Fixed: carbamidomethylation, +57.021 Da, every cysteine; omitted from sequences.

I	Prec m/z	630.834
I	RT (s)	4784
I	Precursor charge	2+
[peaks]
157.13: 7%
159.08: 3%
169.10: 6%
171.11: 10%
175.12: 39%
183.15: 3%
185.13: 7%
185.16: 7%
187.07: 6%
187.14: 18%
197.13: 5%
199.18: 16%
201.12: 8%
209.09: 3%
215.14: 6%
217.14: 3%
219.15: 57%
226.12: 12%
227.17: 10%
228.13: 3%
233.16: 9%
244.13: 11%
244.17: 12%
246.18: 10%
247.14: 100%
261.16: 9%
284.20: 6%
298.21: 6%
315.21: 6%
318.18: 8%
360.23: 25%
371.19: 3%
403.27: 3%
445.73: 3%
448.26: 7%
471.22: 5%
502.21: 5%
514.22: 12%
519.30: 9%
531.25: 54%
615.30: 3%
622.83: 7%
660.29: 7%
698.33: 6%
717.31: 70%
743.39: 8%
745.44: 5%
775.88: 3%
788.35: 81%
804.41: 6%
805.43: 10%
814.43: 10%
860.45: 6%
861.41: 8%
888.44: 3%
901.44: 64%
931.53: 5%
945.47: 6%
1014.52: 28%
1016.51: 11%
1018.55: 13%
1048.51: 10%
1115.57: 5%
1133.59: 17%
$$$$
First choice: VFILAGEPSGDR
Probability: 0.99
Other possibilities: none
Formula: C56H89N15O18 | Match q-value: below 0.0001 | Protein: Lipid-A-disaccharide synthase (lpxB, Q5LSU1) | Location: 19-30 | Species: Ruegeria pomeroyi | Measured neutral mass: 1259.653 Da
Ion assignments: 247.14 b2 | 788.35 y8 | 717.31 y7 | 901.44 y9 | 219.15 a2 | 531.25 y5 | 175.12 y1 | 1014.52 y10 | 360.23 b3 | 199.18 internal IL-CO | 514.22 y5-NH3 | 227.17 internal IL | 261.16 internal FI | 233.16 internal FI-CO | 157.13 internal LA-CO | 185.13 internal LA | 660.29 y6 | 298.21 internal ILA | 187.07 internal GE | 159.08 internal GE-CO | 371.19 internal LAGE

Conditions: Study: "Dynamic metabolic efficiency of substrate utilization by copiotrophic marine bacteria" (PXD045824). Species listed for the study: Alteromonas macleodii and Ruegeria pomeroyi DSS-3. The sample: strain: DSS-3; material: cells; medium: acetate. Proteolysis was carried out with trypsin. Which instrument? Orbitrap Fusion.